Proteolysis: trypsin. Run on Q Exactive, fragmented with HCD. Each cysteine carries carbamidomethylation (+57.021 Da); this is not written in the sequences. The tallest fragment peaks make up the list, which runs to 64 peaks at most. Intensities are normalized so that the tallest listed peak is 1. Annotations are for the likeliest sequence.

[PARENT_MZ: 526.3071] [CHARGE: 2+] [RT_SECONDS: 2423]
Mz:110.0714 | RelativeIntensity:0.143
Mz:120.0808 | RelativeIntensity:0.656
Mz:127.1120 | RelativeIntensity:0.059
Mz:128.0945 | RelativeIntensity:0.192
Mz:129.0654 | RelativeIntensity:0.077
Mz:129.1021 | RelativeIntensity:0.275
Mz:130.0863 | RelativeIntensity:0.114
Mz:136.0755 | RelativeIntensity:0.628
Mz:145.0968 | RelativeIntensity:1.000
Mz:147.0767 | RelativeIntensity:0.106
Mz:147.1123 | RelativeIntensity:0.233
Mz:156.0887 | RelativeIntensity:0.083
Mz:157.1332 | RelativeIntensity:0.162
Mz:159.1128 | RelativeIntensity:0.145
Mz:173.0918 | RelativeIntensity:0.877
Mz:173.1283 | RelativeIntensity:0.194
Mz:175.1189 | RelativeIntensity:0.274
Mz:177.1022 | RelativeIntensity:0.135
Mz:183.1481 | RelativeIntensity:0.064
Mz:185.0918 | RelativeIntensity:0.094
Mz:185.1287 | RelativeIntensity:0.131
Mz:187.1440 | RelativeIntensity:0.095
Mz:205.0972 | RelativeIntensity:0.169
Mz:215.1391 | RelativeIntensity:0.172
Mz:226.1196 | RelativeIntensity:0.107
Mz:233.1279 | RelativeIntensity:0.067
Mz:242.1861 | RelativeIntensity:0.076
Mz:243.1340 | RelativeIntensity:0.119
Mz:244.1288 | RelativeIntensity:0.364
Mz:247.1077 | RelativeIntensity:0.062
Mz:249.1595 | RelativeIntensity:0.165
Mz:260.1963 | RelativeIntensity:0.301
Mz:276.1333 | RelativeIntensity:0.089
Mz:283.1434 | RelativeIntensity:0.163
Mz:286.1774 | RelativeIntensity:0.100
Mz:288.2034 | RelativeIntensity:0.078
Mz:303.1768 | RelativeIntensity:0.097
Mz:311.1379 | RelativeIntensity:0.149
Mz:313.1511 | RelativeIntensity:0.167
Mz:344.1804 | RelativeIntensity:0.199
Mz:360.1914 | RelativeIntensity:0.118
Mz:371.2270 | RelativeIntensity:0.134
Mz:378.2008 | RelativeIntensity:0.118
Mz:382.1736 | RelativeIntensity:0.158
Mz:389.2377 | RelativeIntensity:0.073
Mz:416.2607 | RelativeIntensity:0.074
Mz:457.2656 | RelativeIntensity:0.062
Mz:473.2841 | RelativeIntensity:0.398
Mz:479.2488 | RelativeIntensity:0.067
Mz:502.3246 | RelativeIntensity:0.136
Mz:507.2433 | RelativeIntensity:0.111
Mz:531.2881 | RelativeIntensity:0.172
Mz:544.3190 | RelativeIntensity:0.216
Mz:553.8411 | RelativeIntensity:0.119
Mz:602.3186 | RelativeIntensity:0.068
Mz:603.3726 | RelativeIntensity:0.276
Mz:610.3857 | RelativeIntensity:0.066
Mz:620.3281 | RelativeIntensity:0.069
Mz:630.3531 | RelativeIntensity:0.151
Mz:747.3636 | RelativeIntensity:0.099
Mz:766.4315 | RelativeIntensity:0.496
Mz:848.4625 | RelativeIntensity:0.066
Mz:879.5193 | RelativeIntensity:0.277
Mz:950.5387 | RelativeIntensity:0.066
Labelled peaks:
147.1123 y1
260.1963 y2
389.2377 y3
502.3246 y4
603.3726 y5
766.4315 y6
879.5193 y7
950.5387 y8
173.0918 b2
286.1774 b3
129.1021 y1-H2O
130.0863 y1-NH3
242.1861 y2-H2O
371.2270 y3-H2O
145.0968 a2
344.1804 internal TLE
360.1914 internal LYT-H2O
378.2008 internal LYT
457.2656 internal TLEI
507.2433 internal YTLE
136.0755 imm(Y)
Peptide call: TALYTLEIK - near certain, 99%
Monoisotopic mass: 1050.5961 Da | Matched intensity: 47% | Bond coverage: 8 of 8 | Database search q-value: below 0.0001 | Observed mass: 1050.600 Da | Order taken from the database: none